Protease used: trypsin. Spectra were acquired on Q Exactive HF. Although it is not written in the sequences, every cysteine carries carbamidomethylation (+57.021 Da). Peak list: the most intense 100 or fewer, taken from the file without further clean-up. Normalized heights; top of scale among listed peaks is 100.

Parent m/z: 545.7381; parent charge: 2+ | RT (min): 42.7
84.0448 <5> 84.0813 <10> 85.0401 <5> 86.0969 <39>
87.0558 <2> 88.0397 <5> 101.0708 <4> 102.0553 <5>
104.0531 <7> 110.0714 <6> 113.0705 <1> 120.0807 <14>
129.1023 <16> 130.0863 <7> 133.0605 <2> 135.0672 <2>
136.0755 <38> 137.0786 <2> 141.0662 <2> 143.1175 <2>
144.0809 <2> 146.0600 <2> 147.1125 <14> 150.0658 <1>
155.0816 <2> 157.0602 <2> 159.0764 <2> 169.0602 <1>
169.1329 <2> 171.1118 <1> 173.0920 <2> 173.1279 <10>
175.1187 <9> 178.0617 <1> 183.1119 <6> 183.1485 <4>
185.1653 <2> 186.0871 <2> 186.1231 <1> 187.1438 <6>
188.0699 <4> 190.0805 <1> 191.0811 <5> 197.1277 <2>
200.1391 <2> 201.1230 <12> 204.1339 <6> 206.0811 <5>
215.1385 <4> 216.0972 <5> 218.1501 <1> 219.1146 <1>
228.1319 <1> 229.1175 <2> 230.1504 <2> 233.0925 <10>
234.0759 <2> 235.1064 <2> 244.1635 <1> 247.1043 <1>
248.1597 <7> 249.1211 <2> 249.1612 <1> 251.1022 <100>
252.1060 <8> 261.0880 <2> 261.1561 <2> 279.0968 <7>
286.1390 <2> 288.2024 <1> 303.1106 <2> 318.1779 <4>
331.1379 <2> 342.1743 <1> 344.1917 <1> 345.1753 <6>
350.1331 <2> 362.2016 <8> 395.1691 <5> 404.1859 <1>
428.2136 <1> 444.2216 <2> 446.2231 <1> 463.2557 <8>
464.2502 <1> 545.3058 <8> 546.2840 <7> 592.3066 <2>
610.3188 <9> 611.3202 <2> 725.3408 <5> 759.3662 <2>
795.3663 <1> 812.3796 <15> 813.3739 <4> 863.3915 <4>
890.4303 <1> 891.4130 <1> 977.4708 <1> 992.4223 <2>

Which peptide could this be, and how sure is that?
DYSDFTNTK
Conf.: almost certain, 99%

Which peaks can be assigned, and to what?
- 147.1125: y1
- 248.1597: y2
- 362.2016: y3
- 463.2557: y4
- 610.3188: y5
- 725.3408: y6
- 812.3796: y7
- 279.0968: b2
- 129.1023: y1-18
- 130.0863: y1-17
- 230.1504: y2-18
- 344.1917: y3-18
- 345.1753: y3-17
- 446.2231: y4-17
- 592.3066: y5-18
- 261.0880: b2-18
- 88.0397: a1
- 251.1022: a2
- 216.0972: TN internal
- 249.1211: FT internal
- 350.1331: SDF internal
- 84.0813: imm(K-17)
- 87.0558: imm(N)
- 120.0807: imm(F)
- 136.0755: imm(Y)
- 137.0786: imm(Y) isotope
- 249.1612: y2 isotope
- 252.1060: a2 isotope
- 611.3202: y5 isotope
- 813.3739: y7 isotope

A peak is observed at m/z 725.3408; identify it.
It is y6 at m/z 725.3408: the last 6 residues (DFTNTK), charge 1+.

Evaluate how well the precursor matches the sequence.
The calculated value is m/z 545.7380, and the resulting error is +0.2 ppm.

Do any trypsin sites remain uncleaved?
None present.